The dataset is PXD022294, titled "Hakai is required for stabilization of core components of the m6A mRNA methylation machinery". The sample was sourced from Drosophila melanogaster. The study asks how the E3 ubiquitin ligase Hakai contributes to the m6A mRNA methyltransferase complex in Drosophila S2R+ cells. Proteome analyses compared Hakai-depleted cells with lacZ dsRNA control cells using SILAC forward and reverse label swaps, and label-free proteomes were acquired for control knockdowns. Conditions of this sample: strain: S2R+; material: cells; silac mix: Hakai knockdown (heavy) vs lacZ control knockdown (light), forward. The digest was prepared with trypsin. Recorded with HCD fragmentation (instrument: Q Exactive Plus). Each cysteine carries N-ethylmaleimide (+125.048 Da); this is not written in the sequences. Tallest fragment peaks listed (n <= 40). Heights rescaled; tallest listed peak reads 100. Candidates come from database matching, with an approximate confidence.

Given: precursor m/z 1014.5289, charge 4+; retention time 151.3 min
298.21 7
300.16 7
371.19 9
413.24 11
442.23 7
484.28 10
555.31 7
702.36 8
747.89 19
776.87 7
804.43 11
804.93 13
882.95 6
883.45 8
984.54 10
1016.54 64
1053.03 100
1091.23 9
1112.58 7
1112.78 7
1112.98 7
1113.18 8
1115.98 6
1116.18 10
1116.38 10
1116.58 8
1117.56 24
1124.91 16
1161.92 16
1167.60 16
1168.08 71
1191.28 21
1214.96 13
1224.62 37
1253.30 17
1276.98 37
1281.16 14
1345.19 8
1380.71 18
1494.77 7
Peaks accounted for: 776.87 [y13++]; 882.95 [y15++]; 1053.03 [y19++]; 702.36 [y19+++]; 1117.56 [y20++]; 1168.08 [y21++]; 1224.62 [y22++]; 1281.16 [y23++]; 1345.19 [y24++]; 1380.71 [y25++]; 1091.23 [y30+++]; 1124.91 [y31+++]; 1167.60 [y32+++]; 1191.28 [y33+++]; 1214.96 [y34+++]; 1253.30 [y35+++]; 1276.98 [y36+++]; 298.21 [b3]; 413.24 [b4]; 484.28 [b5]; 555.31 [b6]; 1494.77 [b15]; 747.89 [b15++]; 804.43 [b16++]; 300.16 [internal LAD]; 371.19 [internal LADA]; 804.93 [b16++ isotope]; 883.45 [y15++ isotope]
Assignment: LLADAAQTAGFHVAQIITEPTAAVLGYSIGEEQTEQRR
Posterior probability: 90%
Lower-ranked matches: none
Chemical formula: C177H284N50O59; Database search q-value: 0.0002; Protein match: LD21269p (Dmel\CG7182, Q9VSI1); Location: 170-207; Protein's organism: Drosophila melanogaster; Precursor neutral mass: 4054.086 Da; Order not shown by the fragments: A9-V13, P20-A23, V24-L25, G26-R38